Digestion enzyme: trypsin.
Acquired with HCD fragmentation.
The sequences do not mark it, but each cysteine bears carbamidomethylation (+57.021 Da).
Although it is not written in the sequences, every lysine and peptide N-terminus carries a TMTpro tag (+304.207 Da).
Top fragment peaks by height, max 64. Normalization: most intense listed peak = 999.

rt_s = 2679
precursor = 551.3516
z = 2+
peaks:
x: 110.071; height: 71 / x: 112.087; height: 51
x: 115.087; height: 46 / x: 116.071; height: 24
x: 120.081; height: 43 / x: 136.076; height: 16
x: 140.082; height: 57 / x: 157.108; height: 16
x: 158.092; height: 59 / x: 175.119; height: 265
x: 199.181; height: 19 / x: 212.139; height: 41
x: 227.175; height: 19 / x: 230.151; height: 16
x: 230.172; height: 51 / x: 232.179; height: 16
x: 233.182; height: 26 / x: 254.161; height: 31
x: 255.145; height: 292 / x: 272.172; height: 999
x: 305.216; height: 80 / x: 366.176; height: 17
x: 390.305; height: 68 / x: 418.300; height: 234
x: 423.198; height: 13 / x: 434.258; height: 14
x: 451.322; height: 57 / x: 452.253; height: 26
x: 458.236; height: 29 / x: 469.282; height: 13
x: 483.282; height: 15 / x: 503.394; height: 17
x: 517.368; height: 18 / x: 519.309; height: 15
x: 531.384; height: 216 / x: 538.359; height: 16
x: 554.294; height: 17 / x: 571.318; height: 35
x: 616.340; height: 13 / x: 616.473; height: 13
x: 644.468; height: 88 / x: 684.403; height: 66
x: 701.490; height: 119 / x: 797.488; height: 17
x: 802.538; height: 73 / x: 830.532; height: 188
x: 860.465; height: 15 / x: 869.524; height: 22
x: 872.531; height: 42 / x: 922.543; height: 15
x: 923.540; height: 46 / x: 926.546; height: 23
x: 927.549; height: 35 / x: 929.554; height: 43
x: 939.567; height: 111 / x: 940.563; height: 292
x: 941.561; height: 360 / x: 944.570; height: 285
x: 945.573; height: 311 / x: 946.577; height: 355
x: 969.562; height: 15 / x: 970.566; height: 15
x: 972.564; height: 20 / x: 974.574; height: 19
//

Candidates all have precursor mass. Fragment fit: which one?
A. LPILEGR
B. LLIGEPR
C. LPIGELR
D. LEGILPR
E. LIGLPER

Answer: B

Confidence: very strong
Peak annotations:
* 175.119 = y1
* 272.172 = y2
* 458.236 = y4
* 571.318 = y5
* 684.403 = y6
* 418.300 = b1
* 531.384 = b2
* 644.468 = b3
* 701.490 = b4
* 830.532 = b5
* 157.108 = y1-H2O
* 158.092 = y1-NH3
* 254.161 = y2-H2O
* 255.145 = y2-NH3
* 554.294 = y5-NH3
* 390.305 = a1
* 503.394 = a2
* 616.473 = a3
* 802.538 = a5
* 199.181 = LI-CO internal
* 227.175 = LI internal
* 112.087 = imm(R-NH3)
* 305.216 = whole tag